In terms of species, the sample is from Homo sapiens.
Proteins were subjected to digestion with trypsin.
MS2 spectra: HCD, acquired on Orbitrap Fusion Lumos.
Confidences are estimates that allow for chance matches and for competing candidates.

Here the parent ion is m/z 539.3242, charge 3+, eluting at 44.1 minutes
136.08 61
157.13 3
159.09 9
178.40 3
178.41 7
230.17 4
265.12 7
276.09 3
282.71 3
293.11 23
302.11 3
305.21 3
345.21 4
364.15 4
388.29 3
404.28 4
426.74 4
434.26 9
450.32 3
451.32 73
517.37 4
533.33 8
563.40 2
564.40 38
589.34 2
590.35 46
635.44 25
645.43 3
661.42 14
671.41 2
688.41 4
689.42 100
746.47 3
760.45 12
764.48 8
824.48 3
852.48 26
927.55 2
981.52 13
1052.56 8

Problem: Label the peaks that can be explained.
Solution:
imm. Y: 136.08
internal YE-CO: 265.12
y2²⁺: 282.71
internal YE: 293.11
intact tag: 305.21
internal YEA: 364.15
b1: 434.26
y1: 451.32
b2: 533.33
y2: 564.40
b3: 590.35
y3: 635.44
a4: 661.42
b4-H2O: 671.41
b4: 689.42
y4-H2O: 746.47
y4: 764.48
a5: 824.48
b5: 852.48
y5: 927.55
b6: 981.52
b7: 1052.56

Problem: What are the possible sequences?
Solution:
1. (+304.21)-EVGVYEALK(+304.21) (near certain, 99%)

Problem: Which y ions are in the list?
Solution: y1, y2, y3, y4 and y5.

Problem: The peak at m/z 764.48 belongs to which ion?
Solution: For m/z 764.48, the assignment is y4: the last 4 residues (EALK), charge 1+.

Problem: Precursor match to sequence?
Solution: We calculate m/z 539.3232, so the error is +1.8 ppm.

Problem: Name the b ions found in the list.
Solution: b1, b2, b3, b4, b5, b6 and b7.